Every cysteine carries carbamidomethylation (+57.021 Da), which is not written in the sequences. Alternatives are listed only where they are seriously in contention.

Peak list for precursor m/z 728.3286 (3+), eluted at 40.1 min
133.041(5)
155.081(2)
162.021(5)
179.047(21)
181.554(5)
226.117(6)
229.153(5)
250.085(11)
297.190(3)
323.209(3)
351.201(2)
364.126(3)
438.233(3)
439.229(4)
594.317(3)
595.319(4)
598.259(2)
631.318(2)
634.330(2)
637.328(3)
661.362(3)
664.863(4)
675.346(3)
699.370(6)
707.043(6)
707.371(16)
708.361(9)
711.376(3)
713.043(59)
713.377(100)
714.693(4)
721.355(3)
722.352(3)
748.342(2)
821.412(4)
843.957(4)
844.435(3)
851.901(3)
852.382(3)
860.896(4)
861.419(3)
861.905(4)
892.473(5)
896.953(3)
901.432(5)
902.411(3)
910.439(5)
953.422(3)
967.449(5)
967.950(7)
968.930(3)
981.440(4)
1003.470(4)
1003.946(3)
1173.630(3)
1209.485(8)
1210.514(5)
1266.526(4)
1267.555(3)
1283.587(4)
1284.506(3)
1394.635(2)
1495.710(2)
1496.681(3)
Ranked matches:
1) INSRYWCNDGKTPGAVNAC	high
Modifications: only the fixed ones; Formula: C91H139N29O30S2; Precursor error: -2.0 ppm; Share of listed intensity explained: 19%; Bonds covered: 8 of 18; Protein: Lysozyme C (LYZ, P61626); Organism: Homo sapiens; Order not shown by the fragments: I1-Y5, W6-G10, P13-A15
Marked peaks: 179.05 is y1, 250.09 is y2, 364.13 is y3, 634.33 is b5, 1266.53 is b10, 1394.64 is b11, 748.34 is b12^2, 860.90 is b15^2, 910.44 is b16^2, 967.45 is b17^2, 851.90 is b15-H2O^2, 852.38 is b15-NH3^2, 901.43 is b16-H2O^2, 133.04 is immonium C(cam), 967.95 is b17^2+i

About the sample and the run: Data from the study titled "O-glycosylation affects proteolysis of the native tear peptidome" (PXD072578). Sample source (organism): Homo sapiens. Experimental condition: material: tear fluid; extract: endogenous peptides (10 kDa filtrate). There was no protease digestion in this experiment. Fragmentation by HCD; spectra measured on Orbitrap Eclipse.